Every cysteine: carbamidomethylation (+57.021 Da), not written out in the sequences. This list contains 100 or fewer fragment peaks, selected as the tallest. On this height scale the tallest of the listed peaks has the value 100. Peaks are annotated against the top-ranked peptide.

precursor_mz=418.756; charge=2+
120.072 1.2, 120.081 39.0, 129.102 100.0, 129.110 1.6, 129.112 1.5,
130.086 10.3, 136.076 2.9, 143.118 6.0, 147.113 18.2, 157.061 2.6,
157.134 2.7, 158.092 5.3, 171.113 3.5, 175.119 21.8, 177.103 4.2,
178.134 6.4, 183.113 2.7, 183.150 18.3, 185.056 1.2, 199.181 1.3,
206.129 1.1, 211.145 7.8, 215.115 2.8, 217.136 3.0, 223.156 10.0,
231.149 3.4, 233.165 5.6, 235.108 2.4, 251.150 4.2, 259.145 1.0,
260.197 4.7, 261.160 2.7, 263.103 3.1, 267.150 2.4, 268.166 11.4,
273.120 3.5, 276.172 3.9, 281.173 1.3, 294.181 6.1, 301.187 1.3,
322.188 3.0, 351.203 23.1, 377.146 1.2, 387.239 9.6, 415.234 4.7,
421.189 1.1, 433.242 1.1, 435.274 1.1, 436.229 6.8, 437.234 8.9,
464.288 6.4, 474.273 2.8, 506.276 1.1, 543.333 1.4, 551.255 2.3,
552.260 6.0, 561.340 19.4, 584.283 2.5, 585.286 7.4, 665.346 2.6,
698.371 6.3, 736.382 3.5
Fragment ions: {"y1": 147.113, "y2": 294.181, "y3": 351.203, "y4": 464.288, "y5": 561.340, "y5++": 281.173, "b2": 276.172, "b5": 543.333, "y1-H2O": 129.102, "y1-NH3": 130.086, "b2-NH3": 259.145, "internal PIG": 268.166, "internal PIGF": 415.234, "F immonium": 120.081}
Best hit: FKPIGFK (firm, 98%)
Calculated monoisotopic mass: 835.4956 Da; Intensity explained: 54%; Protein match: Conserved domain protein (TDE_2369, Q73K53); Position in protein: 46-52; Termini: one end was not made by the enzyme; Order not shown by the fragments: F1-K2

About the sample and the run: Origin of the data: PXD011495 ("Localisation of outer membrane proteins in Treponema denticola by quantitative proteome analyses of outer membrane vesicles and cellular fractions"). The sample derives from Treponema denticola ATCC 35405. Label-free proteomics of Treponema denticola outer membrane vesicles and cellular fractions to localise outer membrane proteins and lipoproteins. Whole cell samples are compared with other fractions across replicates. Conditions of this sample: strain: ATCC 35405. Digestion: trypsin. Setup: Q Exactive, HCD.